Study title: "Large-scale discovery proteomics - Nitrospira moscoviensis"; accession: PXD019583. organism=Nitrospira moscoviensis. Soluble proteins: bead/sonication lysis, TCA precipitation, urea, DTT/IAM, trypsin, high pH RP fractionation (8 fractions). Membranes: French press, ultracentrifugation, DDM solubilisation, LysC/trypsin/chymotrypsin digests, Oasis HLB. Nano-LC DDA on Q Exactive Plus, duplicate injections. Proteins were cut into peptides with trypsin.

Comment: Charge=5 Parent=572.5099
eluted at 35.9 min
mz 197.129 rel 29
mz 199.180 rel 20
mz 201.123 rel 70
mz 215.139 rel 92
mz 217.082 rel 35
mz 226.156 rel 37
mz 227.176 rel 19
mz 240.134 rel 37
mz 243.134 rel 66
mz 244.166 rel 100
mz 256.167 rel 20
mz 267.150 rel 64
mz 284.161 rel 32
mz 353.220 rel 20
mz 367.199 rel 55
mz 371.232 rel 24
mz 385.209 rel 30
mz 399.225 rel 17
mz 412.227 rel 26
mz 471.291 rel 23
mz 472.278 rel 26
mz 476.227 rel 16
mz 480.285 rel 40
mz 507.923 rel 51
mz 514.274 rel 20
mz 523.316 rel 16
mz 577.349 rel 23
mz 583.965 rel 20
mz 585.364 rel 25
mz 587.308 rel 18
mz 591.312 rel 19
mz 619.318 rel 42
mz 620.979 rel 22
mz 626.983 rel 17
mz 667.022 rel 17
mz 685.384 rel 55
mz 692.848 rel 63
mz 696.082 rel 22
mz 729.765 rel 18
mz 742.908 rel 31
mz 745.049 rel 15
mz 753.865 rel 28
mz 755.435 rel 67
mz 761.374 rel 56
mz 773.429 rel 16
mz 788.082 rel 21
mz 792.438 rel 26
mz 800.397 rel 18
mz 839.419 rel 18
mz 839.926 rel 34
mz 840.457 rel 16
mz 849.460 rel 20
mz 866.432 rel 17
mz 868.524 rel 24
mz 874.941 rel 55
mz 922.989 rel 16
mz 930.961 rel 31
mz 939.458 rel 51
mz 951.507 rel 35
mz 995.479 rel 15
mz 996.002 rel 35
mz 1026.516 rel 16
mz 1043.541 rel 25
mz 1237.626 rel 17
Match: (fo)-GVVTIKELLEAGVHFGHQTNRWNPK (confidence 85%)
Modified residues: formylation on the N-terminus
Elemental formula: C129H200N38O36
Precursor mass error: +5.0 ppm
Backbone bonds with an ion: 13 of 24
From protein: Small ribosomal subunit protein uS2 (rpsB, A0A0K2GB56)
Organism: Nitrospira moscoviensis
Precursor neutral mass: 2857.513 Da
Residues the ladder does not order: G1-V3, I5-K6, G12-V13, G16-H17, Q18-N23, P24-K25
Matched peaks: 244.166 [y2]; 1043.541 [y8]; 1237.626 [y10]; 619.318 [y10++]; 692.848 [y11++]; 761.374 [y12++]; 507.923 [y12+++]; 839.419 [y14++]; 874.941 [y15++]; 939.458 [y16++]; 996.002 [y17++]; 745.049 [y19+++]; 284.161 [b3]; 385.209 [b4]; 755.435 [b7]; 868.524 [b8]; 226.156 [y2-H2O]; 1026.516 [y8-NH3]; 866.432 [y15-NH3++]; 930.961 [y16-NH3++]; 367.199 [b4-H2O]; 480.285 [b5-H2O]; 256.167 [a3]; 197.129 [TI-H2O internal]; 199.180 [LL-CO internal]; 201.123 [VT internal]; 215.139 [TI internal]; 227.176 [LL internal]; 243.134 [EL internal]; 353.220 [IKE-H2O internal]; 371.232 [IKE internal]; 472.278 [TIKE internal]; 839.926 [y14++ iso1]